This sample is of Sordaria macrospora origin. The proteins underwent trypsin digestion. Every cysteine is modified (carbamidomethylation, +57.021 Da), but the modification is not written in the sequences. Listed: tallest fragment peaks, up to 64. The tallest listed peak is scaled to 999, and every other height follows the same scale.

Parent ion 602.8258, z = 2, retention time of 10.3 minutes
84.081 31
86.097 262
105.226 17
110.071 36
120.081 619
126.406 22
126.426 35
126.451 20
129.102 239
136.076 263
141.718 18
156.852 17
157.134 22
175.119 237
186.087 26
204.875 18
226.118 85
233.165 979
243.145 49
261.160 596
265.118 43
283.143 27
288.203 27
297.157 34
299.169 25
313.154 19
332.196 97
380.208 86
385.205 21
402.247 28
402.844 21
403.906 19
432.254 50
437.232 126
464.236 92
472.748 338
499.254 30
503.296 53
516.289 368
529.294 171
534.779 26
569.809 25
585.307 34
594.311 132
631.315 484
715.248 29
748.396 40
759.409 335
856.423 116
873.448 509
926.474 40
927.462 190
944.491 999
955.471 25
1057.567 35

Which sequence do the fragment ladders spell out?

The precursor sits at m/z 602.8258 with charge 2+, so the neutral mass is 1203.637 Da.

y series, C-terminal residue first, counted from water plus a proton (19.018):
y1 175.119: +156.101 = R
y2 288.203: +113.084 = L/I
y3 402.247: +114.044 = N
y4 516.289: +114.042 = N
y5 631.315: +115.026 = D
y6 759.409: +128.094 = K
y7 873.448: +114.039 = N
y8 944.491: +71.043 = A
y9 1057.567: +113.076 = L/I
Subtracting the last y ion from MH+: 147.08 = F

b series, N-terminal residue first, counted from a proton (1.007):
b2 261.160: +260.153 = a gap consistent with F + L/I
b3 332.196: +71.036 = A

We match the spectrum to FLANKDNNIR, calculated mass 1203.636 Da. Caveat: nothing in these steps tells L from I.

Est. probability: 99%
Ion assignments:
K-NH3 immonium	84.081
L/I immonium	86.097
F immonium	120.081
y1	175.119
int AN	186.087
a2	233.165
int NK	243.145
b2	261.160
y2	288.203
int LAN	299.169
b3	332.196
y6^2+	380.208
y3	402.247
y7^2+	437.232
y8-NH3^2+	464.236
y8^2+	472.748
y4	516.289
y9^2+	529.294
prec-NH3^2+	594.311
y5	631.315
y6	759.409
y7-NH3	856.423
y7	873.448
y8-H2O	926.474
y8-NH3	927.462
y8	944.491
y9	1057.567